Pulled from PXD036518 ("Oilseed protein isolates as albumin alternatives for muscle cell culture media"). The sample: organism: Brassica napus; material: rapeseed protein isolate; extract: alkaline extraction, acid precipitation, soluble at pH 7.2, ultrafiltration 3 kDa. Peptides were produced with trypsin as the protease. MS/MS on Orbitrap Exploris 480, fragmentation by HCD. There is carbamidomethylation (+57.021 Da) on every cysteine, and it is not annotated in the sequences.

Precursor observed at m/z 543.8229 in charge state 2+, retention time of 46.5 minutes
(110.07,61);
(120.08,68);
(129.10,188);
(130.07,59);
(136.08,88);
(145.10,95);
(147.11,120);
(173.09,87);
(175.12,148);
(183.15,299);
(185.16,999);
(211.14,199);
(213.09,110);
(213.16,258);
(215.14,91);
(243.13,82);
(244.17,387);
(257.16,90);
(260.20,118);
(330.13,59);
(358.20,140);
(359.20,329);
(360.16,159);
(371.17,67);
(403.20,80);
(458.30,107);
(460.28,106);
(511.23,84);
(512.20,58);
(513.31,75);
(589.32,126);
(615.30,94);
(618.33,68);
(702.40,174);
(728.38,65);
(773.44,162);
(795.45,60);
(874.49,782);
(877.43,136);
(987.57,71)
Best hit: VITAIEAELK
Assignment confidence: confident
Monoisotopic mass: 1085.6332 Da
Error: -1.8 ppm
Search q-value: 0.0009
Peak annotations:
- 147.11: y1
- 260.20: y2
- 460.28: y4
- 589.32: y5
- 702.40: y6
- 773.44: y7
- 874.49: y8
- 987.57: y9
- 213.16: b2
- 129.10: y1-H2O
- 185.16: a2
- 145.10: internal TA-CO
- 173.09: internal TA
- 215.14: internal IT
- 243.13: internal IE
- 330.13: internal EAE